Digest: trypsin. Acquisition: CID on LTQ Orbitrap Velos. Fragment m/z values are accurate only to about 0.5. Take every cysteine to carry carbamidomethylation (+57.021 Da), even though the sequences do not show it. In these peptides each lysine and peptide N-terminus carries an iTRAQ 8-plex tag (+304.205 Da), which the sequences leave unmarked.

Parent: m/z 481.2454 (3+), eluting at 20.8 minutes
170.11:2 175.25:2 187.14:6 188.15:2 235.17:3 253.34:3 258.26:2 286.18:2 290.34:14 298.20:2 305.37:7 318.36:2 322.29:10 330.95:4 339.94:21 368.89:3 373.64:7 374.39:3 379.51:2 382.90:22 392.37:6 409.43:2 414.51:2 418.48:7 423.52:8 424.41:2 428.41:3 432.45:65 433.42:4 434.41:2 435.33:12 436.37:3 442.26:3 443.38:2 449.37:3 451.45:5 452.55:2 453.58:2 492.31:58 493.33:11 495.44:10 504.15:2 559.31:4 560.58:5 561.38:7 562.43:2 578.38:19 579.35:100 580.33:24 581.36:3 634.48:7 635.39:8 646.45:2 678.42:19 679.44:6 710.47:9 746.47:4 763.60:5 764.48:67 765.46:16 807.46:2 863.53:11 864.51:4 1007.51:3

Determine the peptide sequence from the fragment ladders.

Precursor (3+) at m/z 481.2454: neutral mass 1440.714 Da.

y ladder (C-terminus first), start = water + proton (19.018):
y2 322.29: +303.27 = a mass that would fit F + R, or M(+15.99) + R
y3 435.33: +113.04 = L/I
y4 492.31: +56.98 = G
y5 579.35: +87.04 = S
y6 678.42: +99.07 = V
y7 807.46: +129.04 = E
MH+ exceeds the last y ion by 634.26, corresponding to an unresolved gap

We read the b series from the N-terminus, starting from a proton (1.007):
b1 392.37: +391.36 = S with the terminal +304.21
b2 449.37: +57.00 = G
b3 578.38: +129.01 = E
b4 635.39: +57.01 = G
b5 764.48: +129.09 = E
b6 863.53: +99.05 = V
b8 1007.51: +143.98 = a mass that would fit G + S
Taking water and the last b ion from MH+ leaves 416.20 = an unresolved gap

What the steps support is SGEGEVSGL(303.27 Da); they leave the rest open. L = Leu or Ile.

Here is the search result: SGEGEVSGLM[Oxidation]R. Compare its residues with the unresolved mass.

The gap of 303.27 is M[Oxidation]R, calculated 303.137.
Whole peptide: calculated 1440.719 Da, measured 1440.714.

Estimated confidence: almost certain
Ion assignments: 579.35 (y5) | 764.48 (b5) | 432.45 (b6^2) | 492.31 (y4) | 580.33 (y5+i) | 382.90 (b5^2) | 339.94 (y6^2) | 678.42 (y6) | 578.38 (b3) | 765.46 (b5+i) | 290.34 (y5^2) | 435.33 (y3) | 863.53 (b6) | 493.33 (y4+i) | 495.44 (b8-18^2) | 322.29 (y2) | 635.39 (b4) | 634.48 (b10^2) | 392.37 (b1) | 679.44 (y6+i) | 746.47 (b5-18) | 449.37 (b2) | 1007.51 (b8) | 436.37 (y3+i) | 807.46 (y7)